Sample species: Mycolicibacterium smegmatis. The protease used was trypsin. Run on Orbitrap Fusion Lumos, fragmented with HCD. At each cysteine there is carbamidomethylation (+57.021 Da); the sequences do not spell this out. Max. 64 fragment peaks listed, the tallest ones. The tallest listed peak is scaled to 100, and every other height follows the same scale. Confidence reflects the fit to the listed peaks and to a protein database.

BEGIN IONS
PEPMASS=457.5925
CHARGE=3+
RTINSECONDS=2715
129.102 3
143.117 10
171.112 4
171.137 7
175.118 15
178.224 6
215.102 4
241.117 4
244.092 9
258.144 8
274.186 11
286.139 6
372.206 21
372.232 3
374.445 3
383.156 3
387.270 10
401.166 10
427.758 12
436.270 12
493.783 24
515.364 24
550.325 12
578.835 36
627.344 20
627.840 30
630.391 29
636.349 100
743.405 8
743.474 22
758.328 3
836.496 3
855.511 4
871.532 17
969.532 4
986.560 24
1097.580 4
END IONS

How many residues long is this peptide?
It has 12 residues.

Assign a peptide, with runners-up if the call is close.
VN(deam)GLDQLDKLVR
Confidence in the match: 99%
Runners-up: none

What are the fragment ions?
143.117: internal GL-CO; 171.112: internal GL; 175.118: y1; 215.102: b2; 244.092: internal DQ; 274.186: y2; 286.139: internal N(deam)GL; 387.270: y3; 401.166: internal N(deam)GLD; 427.758: y7-NH3²⁺; 436.270: y7²⁺; 493.783: y8²⁺; 515.364: y4; 550.325: y9²⁺; 578.835: y10²⁺; 627.344: y11-H2O²⁺; 627.840: y11-NH3²⁺; 630.391: y5; 636.349: y11²⁺; 743.474: y6; 871.532: y7; 969.532: y8-NH3; 986.560: y8; 1097.580: b10

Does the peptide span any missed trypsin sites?
Count: 1. Location: after K9.